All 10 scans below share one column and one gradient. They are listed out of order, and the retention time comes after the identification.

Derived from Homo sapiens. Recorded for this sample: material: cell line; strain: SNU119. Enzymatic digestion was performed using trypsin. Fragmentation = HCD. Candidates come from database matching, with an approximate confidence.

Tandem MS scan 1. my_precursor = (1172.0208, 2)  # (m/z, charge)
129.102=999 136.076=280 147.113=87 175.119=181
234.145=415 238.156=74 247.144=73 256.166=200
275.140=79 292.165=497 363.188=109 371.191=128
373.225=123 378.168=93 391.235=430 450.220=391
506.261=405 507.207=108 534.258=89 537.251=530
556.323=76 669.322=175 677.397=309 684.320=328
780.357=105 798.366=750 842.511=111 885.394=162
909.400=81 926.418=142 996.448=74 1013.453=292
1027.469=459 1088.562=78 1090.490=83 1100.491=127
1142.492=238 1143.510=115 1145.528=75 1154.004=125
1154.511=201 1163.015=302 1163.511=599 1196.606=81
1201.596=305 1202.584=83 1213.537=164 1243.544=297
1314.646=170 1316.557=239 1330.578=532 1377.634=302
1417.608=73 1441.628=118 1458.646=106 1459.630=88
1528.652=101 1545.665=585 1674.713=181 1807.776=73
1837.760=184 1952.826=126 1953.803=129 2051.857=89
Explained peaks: 129.102 [y1-H2O] | 798.366 [b6] | 1163.511 [p-NH3^2] | 1545.665 [b13] | 1330.578 [y12] | 537.251 [y5] | 292.165 [b2] | 1027.469 [y9] | 391.235 [b3] | 234.145 [y2] | 506.261 [b4] | 450.220 [y4] | 684.320 [y6] | 1163.015 [p-H2O^2] | 1243.544 [y11] | 1013.453 [b8] | 136.076 [Imm-Y] | 1316.557 [b11] | 1142.492 [y10] | 1837.760 [y16] | 1674.713 [y15] | 669.322 [b5] | 885.394 [b7] | 926.418 [y8] | 1100.491 [b9] | 1952.826 [y17] | 373.225 [b3-H2O] | 1441.628 [y13-NH3] | 363.188 [y3] | 507.207 [internal VDYE] | 1458.646 [y13] | 780.357 [b6-H2O] | 1528.652 [b13-NH3] | 378.168 [internal VDY] | 2051.857 [y18] | 147.113 [y1] | 1090.490 [y19^2] | 909.400 [y8-NH3] | 275.140 [b2-NH3] | 1417.608 [b12]
Rank 1: YKVDYESQSTDTQNFSSESK
Certainty: secure
RT: 84.4 min

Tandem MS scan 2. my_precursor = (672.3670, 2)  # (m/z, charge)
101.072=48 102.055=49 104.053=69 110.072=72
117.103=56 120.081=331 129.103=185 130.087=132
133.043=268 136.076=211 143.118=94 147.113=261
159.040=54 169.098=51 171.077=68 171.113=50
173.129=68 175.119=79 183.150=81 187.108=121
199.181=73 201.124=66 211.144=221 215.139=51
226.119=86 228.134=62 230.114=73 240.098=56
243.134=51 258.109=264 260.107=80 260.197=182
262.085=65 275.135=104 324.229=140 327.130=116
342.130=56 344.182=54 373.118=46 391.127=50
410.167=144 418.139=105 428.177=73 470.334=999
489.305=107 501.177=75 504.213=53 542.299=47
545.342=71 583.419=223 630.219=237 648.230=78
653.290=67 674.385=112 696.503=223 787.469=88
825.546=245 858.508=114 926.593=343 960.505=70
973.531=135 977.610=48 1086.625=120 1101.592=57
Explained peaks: 470.334 [y4] | 926.593 [y8] | 133.043 [Imm-C(cam)] | 258.109 [b2] | 147.113 [y1] | 825.546 [y7] | 630.219 [b5-H2O] | 583.419 [y5] | 696.503 [y6] | 211.144 [internal LP] | 129.103 [y1-H2O] | 260.197 [y2] | 324.229 [internal LLP] | 130.087 [y1-NH3] | 1086.625 [y9] | 418.139 [b3] | 183.150 [internal LP-CO] | 260.107 [internal VC[Carbamidomethyl]] | 648.230 [b5] | 501.177 [b4-H2O] | 230.114 [a2] | 262.085 [internal C[Carbamidomethyl]T] | 240.098 [b2-H2O] | 159.040 [b1] | 344.182 [internal TEL] | 504.213 [internal C[Carbamidomethyl]TEL] | 215.139 [internal EL-CO] | 243.134 [internal EL] | 391.127 [internal C[Carbamidomethyl]TE] | 102.055 [Imm-E] | 373.118 [internal C[Carbamidomethyl]TE-H2O]
Rank 1: [Carbamyl]-DVC[Carbamidomethyl]TELLPLIK
Certainty: secure
RT: 236.5 min

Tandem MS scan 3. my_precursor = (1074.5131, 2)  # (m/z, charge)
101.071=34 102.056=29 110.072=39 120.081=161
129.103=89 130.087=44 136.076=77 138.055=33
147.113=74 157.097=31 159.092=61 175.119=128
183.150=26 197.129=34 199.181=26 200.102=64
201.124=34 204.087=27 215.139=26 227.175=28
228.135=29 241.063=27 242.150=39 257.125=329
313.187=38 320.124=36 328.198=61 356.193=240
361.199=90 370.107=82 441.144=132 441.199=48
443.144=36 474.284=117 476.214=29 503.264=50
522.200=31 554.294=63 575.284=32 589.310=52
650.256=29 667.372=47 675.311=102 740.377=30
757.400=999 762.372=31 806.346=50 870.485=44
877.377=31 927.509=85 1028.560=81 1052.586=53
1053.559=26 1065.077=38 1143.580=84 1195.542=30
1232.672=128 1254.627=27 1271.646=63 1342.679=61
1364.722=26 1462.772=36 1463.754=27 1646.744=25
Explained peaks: 757.400 [y6] | 257.125 [b3] | 356.193 [b4] | 120.081 [Imm-F] | 175.119 [y1] | 474.284 [y3] | 675.311 [b7] | 361.199 [y2] | 129.103 [internal VG-CO] | 927.509 [y8] | 1143.580 [y10] | 1028.560 [y9] | 200.102 [b2] | 1271.646 [y11] | 328.198 [a4] | 159.092 [Imm-W] | 1342.679 [y12] | 589.310 [y4] | 806.346 [b8] | 503.264 [b5] | 870.485 [y7] | 320.124 [internal FGD] | 101.071 [Imm-Q] | 157.097 [internal VG] | 740.377 [y6-NH3]
Rank 1: [Carbamyl]-GVGVFGDMAQDTGIPADIWR
Certainty: secure
RT: 246.9 min

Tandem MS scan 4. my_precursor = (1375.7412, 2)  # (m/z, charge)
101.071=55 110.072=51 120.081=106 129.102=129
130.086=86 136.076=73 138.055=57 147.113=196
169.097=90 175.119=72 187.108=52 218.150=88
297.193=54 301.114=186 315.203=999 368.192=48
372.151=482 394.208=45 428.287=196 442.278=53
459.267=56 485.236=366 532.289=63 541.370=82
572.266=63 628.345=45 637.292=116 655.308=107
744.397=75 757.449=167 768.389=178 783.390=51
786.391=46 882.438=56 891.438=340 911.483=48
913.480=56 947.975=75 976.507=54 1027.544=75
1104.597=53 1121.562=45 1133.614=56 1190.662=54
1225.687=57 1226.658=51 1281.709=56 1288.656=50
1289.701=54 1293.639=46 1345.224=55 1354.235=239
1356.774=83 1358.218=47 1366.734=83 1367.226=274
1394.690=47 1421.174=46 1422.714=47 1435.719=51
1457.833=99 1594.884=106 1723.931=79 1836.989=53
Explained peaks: 315.203 [y3] | 372.151 [b3] | 485.236 [b4] | 891.438 [b16^2] | 1367.226 [p-NH3^2] | 147.113 [y1] | 428.287 [y4] | 301.114 [b2] | 768.389 [b7-H2O] | 757.449 [y7] | 129.102 [y1-H2O] | 655.308 [b6-H2O] | 1594.884 [y15] | 1457.833 [y14] | 169.097 [internal PA] | 218.150 [y2] | 130.086 [y1-NH3] | 1356.774 [y13] | 1366.734 [p-H2O^2] | 541.370 [y5] | 1723.931 [y16] | 1027.544 [b9] | 947.975 [b17^2] | 572.266 [b5] | 1225.687 [y23^2] | 1133.614 [y21^2] | 882.438 [b16-H2O^2] | 101.071 [Imm-Q] | 297.193 [y3-H2O] | 1289.701 [y24^2] | 1836.989 [y17] | 187.108 [internal VS] | 110.072 [Imm-H] | 1394.690 [b12] | 786.391 [b7] | 1293.639 [b11]
Rank 1: [Carbamyl]-EQALSTLQLEHTSTQALVSELLPAK
Certainty: secure
RT: 243.3 min

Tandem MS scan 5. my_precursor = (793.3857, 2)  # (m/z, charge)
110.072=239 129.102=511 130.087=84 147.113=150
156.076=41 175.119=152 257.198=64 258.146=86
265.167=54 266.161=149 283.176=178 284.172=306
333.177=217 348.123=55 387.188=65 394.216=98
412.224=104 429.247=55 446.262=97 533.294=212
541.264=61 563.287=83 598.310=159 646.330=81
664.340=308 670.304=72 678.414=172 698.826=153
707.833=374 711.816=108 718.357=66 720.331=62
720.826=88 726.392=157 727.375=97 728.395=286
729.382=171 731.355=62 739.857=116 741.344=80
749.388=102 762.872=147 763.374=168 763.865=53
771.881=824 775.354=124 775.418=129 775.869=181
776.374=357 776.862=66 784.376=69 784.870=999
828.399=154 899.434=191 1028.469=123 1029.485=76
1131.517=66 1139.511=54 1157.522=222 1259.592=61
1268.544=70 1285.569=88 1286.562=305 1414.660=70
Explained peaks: 784.870 [p-NH3^2] | 129.102 [y1-H2O] | 707.833 [y11^2] | 284.172 [y2] | 1286.562 [y10] | 110.072 [Imm-H] | 1157.522 [y9] | 899.434 [y7] | 283.176 [b2-NH3] | 598.310 [y4] | 828.399 [y6] | 698.826 [y11-H2O^2] | 147.113 [y1] | 266.161 [y2-H2O] | 711.816 [b11-NH3^2] | 394.216 [y3-H2O] | 1285.569 [b10-NH3] | 720.826 [b11^2 iso1] | 258.146 [internal KE] | 130.087 [y1-NH3] | 741.344 [b6-NH3] | 670.304 [b5-NH3] | 1268.544 [y10-H2O] | 1414.660 [y11] | 784.376 [p-H2O^2] | 387.188 [internal KEE] | 720.331 [b11^2] | 541.264 [b4-NH3] | 429.247 [b3] | 1139.511 [y9-H2O]
Rank 1: [Carbamyl]-KKEEEATEWQHK
Certainty: secure
RT: 36.6 min

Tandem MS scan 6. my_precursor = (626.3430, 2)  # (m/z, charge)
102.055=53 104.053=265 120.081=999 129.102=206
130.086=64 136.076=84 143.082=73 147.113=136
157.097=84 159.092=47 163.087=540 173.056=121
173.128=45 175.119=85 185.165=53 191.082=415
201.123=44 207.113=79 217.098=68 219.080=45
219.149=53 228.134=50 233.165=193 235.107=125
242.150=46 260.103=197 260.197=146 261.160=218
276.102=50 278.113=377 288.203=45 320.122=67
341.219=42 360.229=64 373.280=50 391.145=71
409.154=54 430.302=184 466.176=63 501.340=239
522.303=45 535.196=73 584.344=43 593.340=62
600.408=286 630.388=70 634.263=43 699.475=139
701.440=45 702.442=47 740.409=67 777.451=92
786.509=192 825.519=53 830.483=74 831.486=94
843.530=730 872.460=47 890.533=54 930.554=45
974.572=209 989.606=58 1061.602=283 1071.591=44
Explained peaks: 120.081 [Imm-F] | 843.530 [y9] | 163.087 [a1] | 191.082 [b1] | 278.113 [b2] | 600.408 [y6] | 1061.602 [y11] | 104.053 [Imm-M] | 501.340 [y5] | 974.572 [y10] | 129.102 [y1-H2O] | 260.103 [b2-H2O] | 786.509 [y8] | 430.302 [y4] | 260.197 [y2] | 699.475 [y7] | 147.113 [y1] | 535.196 [b5-H2O] | 391.145 [b3-H2O] | 130.086 [y1-NH3] | 466.176 [b4] | 409.154 [b3] | 825.519 [y9-H2O] | 276.102 [internal SMG] | 228.134 [internal VAG] | 373.280 [y3] | 242.150 [internal AGL] | 522.303 [y11-H2O^2] | 219.080 [internal SM] | 634.263 [b6-H2O] | 341.219 [internal VAGL]
Rank 1: [Carbamyl]-FSMGSVVAGLLK
Certainty: secure
RT: 248.8 min

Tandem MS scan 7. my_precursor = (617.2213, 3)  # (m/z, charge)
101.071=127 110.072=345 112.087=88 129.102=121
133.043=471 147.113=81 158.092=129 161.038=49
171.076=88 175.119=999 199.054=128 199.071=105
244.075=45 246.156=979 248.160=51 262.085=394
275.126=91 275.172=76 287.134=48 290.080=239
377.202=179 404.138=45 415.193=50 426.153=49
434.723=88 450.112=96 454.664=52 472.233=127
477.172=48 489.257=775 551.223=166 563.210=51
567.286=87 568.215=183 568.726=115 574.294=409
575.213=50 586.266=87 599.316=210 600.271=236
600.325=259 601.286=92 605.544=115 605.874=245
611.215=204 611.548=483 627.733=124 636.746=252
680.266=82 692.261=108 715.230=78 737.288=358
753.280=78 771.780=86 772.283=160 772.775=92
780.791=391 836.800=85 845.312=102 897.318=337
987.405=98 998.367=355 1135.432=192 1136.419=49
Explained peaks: 175.119 [y1] | 611.548 [p-NH3^3] | 133.043 [a1] | 262.085 [a2] | 780.791 [y12^2] | 737.288 [y6] | 998.367 [y8] | 110.072 [Imm-H] | 897.318 [y7] | 636.746 [y10^2] | 290.080 [b2] | 611.215 [p-H2O^3] | 1135.432 [y9] | 568.215 [y9^2] | 551.223 [y4] | 772.283 [y12-NH3^2] | 158.092 [y1-NH3] | 101.071 [Imm-Q] | 692.261 [y11-NH3^2] | 845.312 [y13^2] | 450.112 [b3] | 275.126 [internal HH] | 112.087 [Imm-R-NH3] | 771.780 [y12-H2O^2] | 836.800 [y13-NH3^2] | 680.266 [y5] | 715.230 [b5] | 563.210 [internal C[Carbamidomethyl]QHH] | 426.153 [internal C[Carbamidomethyl]QH] | 477.172 [b7^2]
Rank 1: C[Carbamidomethyl]EC[Carbamidomethyl]QHHTC[Carbamidomethyl]GETC[Carbamidomethyl]DR
Certainty: secure
RT: 17.8 min

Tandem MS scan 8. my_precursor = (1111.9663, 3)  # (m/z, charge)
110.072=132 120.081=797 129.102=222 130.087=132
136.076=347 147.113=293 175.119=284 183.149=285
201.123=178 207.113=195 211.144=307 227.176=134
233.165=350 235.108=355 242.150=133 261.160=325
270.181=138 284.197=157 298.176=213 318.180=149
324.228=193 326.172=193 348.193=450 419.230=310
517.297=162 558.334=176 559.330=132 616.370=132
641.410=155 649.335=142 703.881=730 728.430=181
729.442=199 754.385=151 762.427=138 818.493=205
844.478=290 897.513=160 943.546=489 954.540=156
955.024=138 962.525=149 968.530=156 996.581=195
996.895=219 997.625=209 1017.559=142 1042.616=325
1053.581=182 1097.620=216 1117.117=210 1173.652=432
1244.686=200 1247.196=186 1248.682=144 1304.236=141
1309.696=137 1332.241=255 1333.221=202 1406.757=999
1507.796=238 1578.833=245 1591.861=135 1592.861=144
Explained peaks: 1406.757 [y12] | 120.081 [Imm-F] | 703.881 [y12^2] | 943.546 [y8-NH3] | 348.193 [b3] | 1173.652 [y22^2] | 233.165 [a2] | 261.160 [b2] | 211.144 [internal PL] | 844.478 [y7-NH3] | 183.149 [internal PL-CO] | 175.119 [y1] | 1332.241 [y25^2] | 1578.833 [y14] | 1507.796 [y13] | 1097.620 [y9] | 298.176 [internal LSP] | 1117.117 [y21^2] | 324.228 [internal PLL] | 1247.196 [y23^2] | 728.430 [b7] | 201.123 [internal LS] | 558.334 [b5] | 284.197 [internal LLG] | 318.180 [internal GLF] | 1017.559 [y19^2] | 762.427 [y6] | 1309.696 [y11] | 227.176 [internal LL] | 242.150 [internal IQ] | 110.072 [Imm-H]
Rank 1: FLSPLLGLFIQAVAATLATPPDHVVVFNVQR
Certainty: secure
RT: 261.8 min

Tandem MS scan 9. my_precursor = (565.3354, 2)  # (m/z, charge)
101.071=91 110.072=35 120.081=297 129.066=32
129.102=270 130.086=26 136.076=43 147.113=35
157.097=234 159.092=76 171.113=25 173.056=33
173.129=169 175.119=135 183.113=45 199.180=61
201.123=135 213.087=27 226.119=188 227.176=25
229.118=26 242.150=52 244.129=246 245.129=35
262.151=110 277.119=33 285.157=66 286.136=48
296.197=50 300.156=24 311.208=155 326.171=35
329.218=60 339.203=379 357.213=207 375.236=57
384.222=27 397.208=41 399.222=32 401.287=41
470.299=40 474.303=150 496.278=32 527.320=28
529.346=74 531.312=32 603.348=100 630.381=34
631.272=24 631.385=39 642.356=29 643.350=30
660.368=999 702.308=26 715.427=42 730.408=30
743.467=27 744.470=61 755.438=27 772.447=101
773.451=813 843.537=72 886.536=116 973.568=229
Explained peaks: 660.368 [y6] | 773.451 [y7] | 339.203 [b3-H2O] | 129.102 [a1] | 244.129 [b2] | 157.097 [b1] | 973.568 [y9] | 357.213 [b3] | 226.119 [b2-H2O] | 173.129 [internal SI-CO] | 474.303 [y4] | 175.119 [y1] | 201.123 [internal SI] | 886.536 [y8] | 262.151 [y2] | 603.348 [y5] | 199.180 [internal II-CO] | 329.218 [a3] | 375.236 [y3] | 183.113 [internal SI-H2O] | 470.299 [b4] | 399.222 [internal IGEV] | 642.356 [y6-H2O] | 527.320 [b5] | 229.118 [internal EV] | 171.113 [internal IG] | 227.176 [internal II] | 300.156 [internal IGE]
Rank 1: [Carbamyl]-LSIIGEVLSR
Certainty: secure
RT: 249.6 min

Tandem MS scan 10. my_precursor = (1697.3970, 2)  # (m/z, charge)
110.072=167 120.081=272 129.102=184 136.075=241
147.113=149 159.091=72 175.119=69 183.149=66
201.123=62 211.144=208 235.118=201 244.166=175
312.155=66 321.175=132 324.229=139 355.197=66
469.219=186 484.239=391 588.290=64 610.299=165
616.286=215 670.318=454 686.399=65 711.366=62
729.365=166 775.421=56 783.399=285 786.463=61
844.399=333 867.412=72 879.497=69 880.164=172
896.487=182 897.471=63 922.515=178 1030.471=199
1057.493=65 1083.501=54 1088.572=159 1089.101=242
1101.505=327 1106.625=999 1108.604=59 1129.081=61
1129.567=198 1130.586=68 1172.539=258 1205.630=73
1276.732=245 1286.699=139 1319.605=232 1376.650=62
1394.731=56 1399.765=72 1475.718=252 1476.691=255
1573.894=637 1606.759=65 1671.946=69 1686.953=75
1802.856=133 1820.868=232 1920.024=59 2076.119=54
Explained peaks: 1106.625 [y9] | 1573.894 [y14] | 670.318 [y5] | 484.239 [y4] | 844.399 [b7] | 1101.505 [b9] | 783.399 [y6] | 120.081 [Imm-F] | 1172.539 [b10] | 1475.718 [b13] | 1276.732 [y11] | 136.075 [Imm-Y] | 1820.868 [b16] | 1319.605 [b11] | 616.286 [b5] | 211.144 [internal LP] | 235.118 [internal PH] | 1030.471 [b8] | 469.219 [b4] | 129.102 [y1-H2O] | 896.487 [y7] | 110.072 [Imm-H] | 729.365 [b6] | 610.299 [internal PHFLD] | 147.113 [y1] | 324.229 [internal IPL] | 1802.856 [b16-H2O] | 321.175 [y3] | 1686.953 [y15] | 159.091 [Imm-W] | 183.149 [internal LP-CO] | 355.197 [internal PSIG] | 1606.759 [b14] | 588.290 [a5] | 201.123 [internal SI] | 711.366 [b6-H2O] | 1376.650 [b12] | 1083.501 [b9-H2O]
Rank 1: FSPHFLDWAAFGVMTLPSIGIPLLLWYSSK
Certainty: secure
RT: 261.4 min